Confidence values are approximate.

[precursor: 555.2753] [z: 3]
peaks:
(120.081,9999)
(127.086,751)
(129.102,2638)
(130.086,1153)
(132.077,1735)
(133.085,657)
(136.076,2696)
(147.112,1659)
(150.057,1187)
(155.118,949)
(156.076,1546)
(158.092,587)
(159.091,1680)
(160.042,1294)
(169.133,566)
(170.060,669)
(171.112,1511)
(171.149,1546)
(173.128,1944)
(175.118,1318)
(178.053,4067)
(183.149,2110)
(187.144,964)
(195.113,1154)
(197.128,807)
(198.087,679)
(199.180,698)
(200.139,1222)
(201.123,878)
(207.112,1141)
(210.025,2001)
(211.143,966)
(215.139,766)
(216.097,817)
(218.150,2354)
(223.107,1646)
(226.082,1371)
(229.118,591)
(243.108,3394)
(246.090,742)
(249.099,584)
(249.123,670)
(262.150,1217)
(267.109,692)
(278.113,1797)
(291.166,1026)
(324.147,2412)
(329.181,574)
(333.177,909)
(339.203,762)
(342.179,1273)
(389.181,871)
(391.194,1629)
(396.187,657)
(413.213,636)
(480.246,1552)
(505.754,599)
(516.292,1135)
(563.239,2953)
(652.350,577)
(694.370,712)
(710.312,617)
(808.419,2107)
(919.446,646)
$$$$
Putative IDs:
#1 NQVAMNPTNTIFDAK 99%
Elemental formula: C71H114N20O24S
Theoretical neutral mass: 1662.8036 Da
Precursor mass error: +0.3 ppm
Share of listed intensity explained: 36%
Cleavages seen: 9 of 14
Observed mass: 1662.804 Da
Residues the ladder does not order: N1-Q2, M5-T8, T10-I11
Fragment ions: immonium F at 120.081, y1-H2O at 129.102, y1-NH3 at 130.086, y1 at 147.112, y2-H2O at 200.139, y2-NH3 at 201.123, y2 at 218.150, b2-NH3 at 226.082, b2 at 243.108, int(NTI) at 329.181, y3 at 333.177, b3 at 342.179, b4-NH3 at 396.187, b4 at 413.213, y4 at 480.246, y6 at 694.370, y7 at 808.419

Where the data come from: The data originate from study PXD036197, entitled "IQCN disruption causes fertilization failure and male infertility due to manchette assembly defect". The sample material stems from Mus musculus. Sample details: strain: C57BL/6J; material: testis; time: 8 weeks of age; extract: calmodulin immunoprecipitation eluate. Digestion was done with trypsin. Measured on Q Exactive HF. These are deconvoluted peaks, so an ion of higher charge, the precursor included, can appear at its 1+ m/z.